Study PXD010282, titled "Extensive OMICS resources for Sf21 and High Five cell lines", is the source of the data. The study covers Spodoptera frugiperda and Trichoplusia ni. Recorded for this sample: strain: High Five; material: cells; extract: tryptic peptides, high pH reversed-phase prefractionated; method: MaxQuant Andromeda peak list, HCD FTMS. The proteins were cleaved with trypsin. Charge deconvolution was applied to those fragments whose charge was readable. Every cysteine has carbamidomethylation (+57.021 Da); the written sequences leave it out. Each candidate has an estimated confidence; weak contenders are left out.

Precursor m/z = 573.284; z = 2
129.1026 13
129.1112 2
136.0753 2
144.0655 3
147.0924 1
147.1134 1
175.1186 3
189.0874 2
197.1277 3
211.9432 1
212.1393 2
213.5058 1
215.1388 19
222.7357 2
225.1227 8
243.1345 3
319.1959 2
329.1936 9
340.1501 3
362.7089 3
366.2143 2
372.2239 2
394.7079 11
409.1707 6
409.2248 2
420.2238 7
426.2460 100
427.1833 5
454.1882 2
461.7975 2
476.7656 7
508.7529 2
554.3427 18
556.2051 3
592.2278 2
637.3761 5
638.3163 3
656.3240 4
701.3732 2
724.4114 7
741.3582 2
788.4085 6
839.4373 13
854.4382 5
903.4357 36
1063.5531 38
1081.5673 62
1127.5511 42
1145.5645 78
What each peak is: y1 (175.1186); a2 (215.1388); b2-H2O (225.1227); b2 (243.1345); y3 (329.1936); b3-H2O (340.1501); y7-CH4SO++ (362.7089); y7++ (394.7079); y4 (426.2460); b4-H2O (427.1833); y5 (554.3427); b5 (592.2278); y6-CH4SO (637.3761); b6-CH4SO (656.3240); y6 (701.3732); y7-CH4SO (724.4114); y7 (788.4085); y8-CH4SO (839.4373); y8 (903.4357); parent (1145.5645)
Proposed sequence: ELDSM(ox)KPPGR
Match confidence: 99%
Calculated monoisotopic mass: 1144.5547 Da | Bonds covered: 7 of 9 | From protein: Uncharacterized protein LOC113494126 isoform X1 (LOC113494126, A0A7E5VIJ3) | Observed mass: 1144.553 Da | Residues whose order the peaks leave open: E1-L2, P8-G9